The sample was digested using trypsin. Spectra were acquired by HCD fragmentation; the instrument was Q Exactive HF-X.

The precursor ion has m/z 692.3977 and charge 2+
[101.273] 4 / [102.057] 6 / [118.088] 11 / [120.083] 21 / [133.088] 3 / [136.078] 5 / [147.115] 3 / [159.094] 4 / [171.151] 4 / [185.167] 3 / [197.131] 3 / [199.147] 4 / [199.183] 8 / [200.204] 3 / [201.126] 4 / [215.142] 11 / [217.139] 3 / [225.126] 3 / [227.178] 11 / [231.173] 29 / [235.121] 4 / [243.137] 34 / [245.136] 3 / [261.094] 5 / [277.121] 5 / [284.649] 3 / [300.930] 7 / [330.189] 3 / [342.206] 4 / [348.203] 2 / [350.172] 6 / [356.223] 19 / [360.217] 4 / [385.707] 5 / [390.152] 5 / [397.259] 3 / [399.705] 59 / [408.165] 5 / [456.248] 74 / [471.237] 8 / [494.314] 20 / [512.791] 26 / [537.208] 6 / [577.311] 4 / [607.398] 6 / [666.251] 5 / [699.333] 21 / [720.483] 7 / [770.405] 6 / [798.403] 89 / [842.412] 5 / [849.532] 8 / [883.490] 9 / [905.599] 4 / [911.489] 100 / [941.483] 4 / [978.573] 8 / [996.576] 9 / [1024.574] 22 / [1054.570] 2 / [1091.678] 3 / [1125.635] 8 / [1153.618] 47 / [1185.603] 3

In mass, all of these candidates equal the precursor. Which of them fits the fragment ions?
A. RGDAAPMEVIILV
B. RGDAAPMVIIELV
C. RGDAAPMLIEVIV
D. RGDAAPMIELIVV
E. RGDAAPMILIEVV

Choice B (RGDAAPMVIIELV). For the b and y ions, the match counts are 8 for A, 15 for B, 8 for C, 5 for D and 5 for E.

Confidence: 0.99
Labelled peaks: immonium E (102.06), y1 (118.09), int(II-CO) (199.18), int(IE-CO) (215.14), int(IE-H2O) (225.13), int(II) (227.18), y2 (231.17), int(IE) (243.14), b6²⁺ (284.65), y3-H2O (342.21), b7²⁺ (350.17), int(IIE) (356.22), y3 (360.22), b8²⁺ (399.71), b9²⁺ (456.25), b5 (471.24), b10²⁺ (512.79), b11²⁺ (577.31), b7 (699.33), a8 (770.41), b8 (798.40), a9 (883.49), b9 (911.49), a10 (996.58), b10 (1024.57), b11 (1153.62)
Probably mixed in: VVMLVFDYLER [z=2] - b2 (199.15), b3 (330.19), y6 (842.41), y7 (941.48), y8 (1054.57)